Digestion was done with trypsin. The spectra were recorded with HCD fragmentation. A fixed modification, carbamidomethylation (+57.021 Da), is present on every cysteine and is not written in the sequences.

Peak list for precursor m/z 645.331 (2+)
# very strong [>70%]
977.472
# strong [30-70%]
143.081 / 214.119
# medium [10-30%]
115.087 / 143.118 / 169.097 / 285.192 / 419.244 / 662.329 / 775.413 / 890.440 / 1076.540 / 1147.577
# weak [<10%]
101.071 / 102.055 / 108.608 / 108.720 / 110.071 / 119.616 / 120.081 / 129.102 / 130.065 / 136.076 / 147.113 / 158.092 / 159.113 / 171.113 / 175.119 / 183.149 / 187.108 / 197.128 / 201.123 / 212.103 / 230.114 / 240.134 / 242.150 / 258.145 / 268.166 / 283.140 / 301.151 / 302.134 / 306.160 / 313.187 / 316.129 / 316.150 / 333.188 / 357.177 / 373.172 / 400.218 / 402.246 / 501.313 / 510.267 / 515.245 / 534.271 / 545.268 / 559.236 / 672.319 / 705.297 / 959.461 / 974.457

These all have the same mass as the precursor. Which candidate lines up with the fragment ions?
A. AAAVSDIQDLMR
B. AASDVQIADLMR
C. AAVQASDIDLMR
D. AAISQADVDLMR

Answer: A

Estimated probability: 99%
What each peak is:
175.119  y1+
306.160  y2+
419.244  y3+
534.271  y4+
662.329  y5+
775.413  y6+
890.440  y7+
977.472  y8+
1076.540  y9+
1147.577  y10+
143.081  b2+
214.119  b3+
313.187  b4+
400.218  b5+
515.245  b6+
158.092  y1-NH3+
959.461  y8-H2O+
115.087  a2+
285.192  a4+
143.118  internal-AV-CO
159.113  internal-VS-CO
169.097  internal-VS-H2O
171.113  internal-AV
187.108  internal-VS
240.134  internal-AVS-H2O
242.150  internal-IQ
258.145  internal-AVS
302.134  internal-VSD
316.150  internal-SDI
357.177  internal-DIQ
373.172  internal-AVSD
101.071  imm Q